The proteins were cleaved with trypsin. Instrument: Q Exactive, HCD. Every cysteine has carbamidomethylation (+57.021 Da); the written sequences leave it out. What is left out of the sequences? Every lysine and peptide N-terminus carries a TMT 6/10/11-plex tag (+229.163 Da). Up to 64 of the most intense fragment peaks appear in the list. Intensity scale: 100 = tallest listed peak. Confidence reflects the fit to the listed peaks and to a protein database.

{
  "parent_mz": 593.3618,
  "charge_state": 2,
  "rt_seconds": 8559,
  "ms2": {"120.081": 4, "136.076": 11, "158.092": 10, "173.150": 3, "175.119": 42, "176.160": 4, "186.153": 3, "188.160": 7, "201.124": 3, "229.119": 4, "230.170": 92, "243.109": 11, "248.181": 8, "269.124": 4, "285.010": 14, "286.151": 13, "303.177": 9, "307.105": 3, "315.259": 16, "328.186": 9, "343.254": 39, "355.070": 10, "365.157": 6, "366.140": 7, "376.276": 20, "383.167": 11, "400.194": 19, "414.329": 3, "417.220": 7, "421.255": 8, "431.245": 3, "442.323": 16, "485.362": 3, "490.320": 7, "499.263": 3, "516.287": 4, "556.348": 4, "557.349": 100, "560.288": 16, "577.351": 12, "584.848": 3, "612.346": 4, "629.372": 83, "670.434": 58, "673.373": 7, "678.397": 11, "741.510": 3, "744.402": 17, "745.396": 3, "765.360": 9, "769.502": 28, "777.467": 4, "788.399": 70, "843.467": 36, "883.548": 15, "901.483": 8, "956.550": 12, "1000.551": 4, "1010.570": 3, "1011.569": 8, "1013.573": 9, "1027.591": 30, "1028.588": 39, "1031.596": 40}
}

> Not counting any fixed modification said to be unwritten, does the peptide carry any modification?
No, there is none to report.

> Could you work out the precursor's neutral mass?
1184.709 Da, where the mass equals 2 times (m/z − 1.00728).

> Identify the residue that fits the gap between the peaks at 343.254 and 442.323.
Between the peaks lies a gap of 99.069, matching valine (V), for which the residue mass is 99.068.

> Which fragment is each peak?
y1 = 175.119, y2 = 303.177, y3 = 417.220, y4 = 516.287, y5 = 629.372, y6 = 744.402, y7 = 843.467, b1 = 343.254, b2 = 442.323, b3 = 557.349, b4 = 670.434, b5 = 769.502, b6 = 883.548, y1-17 = 158.092, y2-17 = 286.151, y3-17 = 400.194, y4-17 = 499.263, y5-17 = 612.346, a1 = 315.259, a2 = 414.329, a5 = 741.510, precursor-17^2 = 584.848, int(DL-28) = 201.124, int(DL) = 229.119, int(NQ) = 243.109, int(VDL) = 328.186, intact tag = 230.170

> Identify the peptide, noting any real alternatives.
LVDLVNQR [high, 99%]
Looks chimeric with: SGGELDIVVTSNK, 3+, precursor 593.01. Ions: y1 = 376.276, b3 = 431.245, y2 = 490.320, b4 = 560.288, y3 = 577.351, b5 = 673.373, y4 = 678.397, y5 = 777.467, b6 = 788.399, b7 = 901.483, b8 = 1000.551